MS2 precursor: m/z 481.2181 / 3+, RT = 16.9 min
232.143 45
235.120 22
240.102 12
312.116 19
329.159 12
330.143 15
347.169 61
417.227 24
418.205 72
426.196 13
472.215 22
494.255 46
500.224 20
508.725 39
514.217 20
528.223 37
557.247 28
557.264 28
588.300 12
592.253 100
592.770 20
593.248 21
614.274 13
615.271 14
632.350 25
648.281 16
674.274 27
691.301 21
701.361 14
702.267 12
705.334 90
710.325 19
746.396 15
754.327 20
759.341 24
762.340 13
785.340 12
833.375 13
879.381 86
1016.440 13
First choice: EQAPHC(pam)IC(pam)AN(deam)GR
Confidence: 0.99
Could also be: none
Mods: propionamide on C6, propionamide on C8 and deamidation on N10 | Elemental formula: C57H92N20O20S2 | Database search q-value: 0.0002 | Protein: Alpha-2-macroglobulin (A2M, P01023) | Protein's organism: Homo sapiens | Residues whose order the peaks leave open: E1-Q2, G11-R12
Identified fragments:
mz,ion
232.143,y2+ +GR
347.169,y3+ +N(deam)
418.205,y4+ +A
592.253,y5+ +C(pam)
705.334,y6+ +I
879.381,y7+ +C(pam)
1016.440,y8+ +H
508.725,y8++
557.247,y9++ +P
592.770,y10++ +A
426.196,b4+
329.159,y3-H2O+
330.143,y3-NH3+
648.281,y11-NH3++
240.102,b2-H2O+
312.116,b3-NH3+
235.120,int PH

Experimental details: Material from Homo sapiens was analysed. Sample details: material: cerebral cortex; clinical group: Alzheimer disease; extract: sarkosyl-insoluble fraction. enzyme=trypsin. Tandem mass spectra were obtained on timsTOF Pro.